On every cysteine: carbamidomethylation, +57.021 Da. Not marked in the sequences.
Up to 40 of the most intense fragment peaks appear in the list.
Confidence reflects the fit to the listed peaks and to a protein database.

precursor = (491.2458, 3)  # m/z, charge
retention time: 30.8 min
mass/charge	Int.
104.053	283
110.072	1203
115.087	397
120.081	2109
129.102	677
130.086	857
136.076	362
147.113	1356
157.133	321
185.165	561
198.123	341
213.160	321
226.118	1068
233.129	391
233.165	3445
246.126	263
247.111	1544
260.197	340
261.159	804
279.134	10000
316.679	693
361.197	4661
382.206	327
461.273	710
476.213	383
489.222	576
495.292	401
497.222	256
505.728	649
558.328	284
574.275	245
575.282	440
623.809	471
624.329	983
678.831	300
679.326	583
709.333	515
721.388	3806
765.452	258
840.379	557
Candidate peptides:
#1 PQVGIHMSCMAIK - 99%
PTMs: only the fixed ones
Calculated monoisotopic mass: 1470.7145 Da
Error: +0.7 ppm
Cleavages seen: 9 of 12
Taxon: Psylliodes chrysocephalus
Neutral mass: 1470.716 Da
Peak assignments: 104.053 = imm(M) | 110.072 = imm(H) | 129.102 = y1-18 | 130.086 = y1-17 | 147.113 = y1 | 198.123 = a2 | 226.118 = b2 | 260.197 = y2 | 316.679 = b6(2+) | 382.206 = b4 | 489.222 = y8(2+) | 495.292 = b5 | 497.222 = b9-17(2+) | 505.728 = b9(2+) | 574.275 = y10(2+) | 623.809 = y11(2+) | 678.831 = y12-18(2+) | 679.326 = y12-17(2+) | 709.333 = y6 | 840.379 = y7

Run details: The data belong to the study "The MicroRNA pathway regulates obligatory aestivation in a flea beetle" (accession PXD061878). The specimen is from Psylliodes chrysocephalus. Sample conditions: material: whole body, adult females (pool of 4). Enzyme used for proteolysis: trypsin. MS2 spectra: HCD, acquired on Q Exactive.